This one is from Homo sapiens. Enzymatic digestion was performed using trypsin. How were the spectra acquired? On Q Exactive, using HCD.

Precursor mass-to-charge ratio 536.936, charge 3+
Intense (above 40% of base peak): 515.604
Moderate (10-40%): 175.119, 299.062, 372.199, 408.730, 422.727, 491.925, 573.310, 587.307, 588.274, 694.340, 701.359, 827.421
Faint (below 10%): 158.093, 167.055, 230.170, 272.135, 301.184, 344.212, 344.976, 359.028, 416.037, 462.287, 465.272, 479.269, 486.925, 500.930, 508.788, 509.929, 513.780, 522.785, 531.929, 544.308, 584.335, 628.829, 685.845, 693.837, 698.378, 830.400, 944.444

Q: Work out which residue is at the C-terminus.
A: That is arginine (R).

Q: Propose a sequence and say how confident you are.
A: [TMT6plex]-NTRNEISEM[Oxidation]NR
Confidence in the match: 0.99

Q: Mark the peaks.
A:
158.093: y1-NH3
175.119: y1
230.170: intact tag
272.135: y2-NH3
301.184: b3 2+
344.212: b1
372.199: y3-CH4SO
422.727: b5 2+
479.269: b6 2+
513.780: b7-H2O 2+
515.604: prec-CH4SO 3+
522.785: b7 2+
584.335: b3-NH3
587.307: b8 2+
588.274: y5-CH4SO
698.378: b4-NH3
701.359: y6-CH4SO
827.421: b5-NH3
830.400: y7-CH4SO
944.444: y8-CH4SO

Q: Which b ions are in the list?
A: b1, b3, b5, b6, b7 and b8.

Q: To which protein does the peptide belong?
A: Keratin, type II cytoskeletal 7 (KRT7, P08729), residues 303 to 313.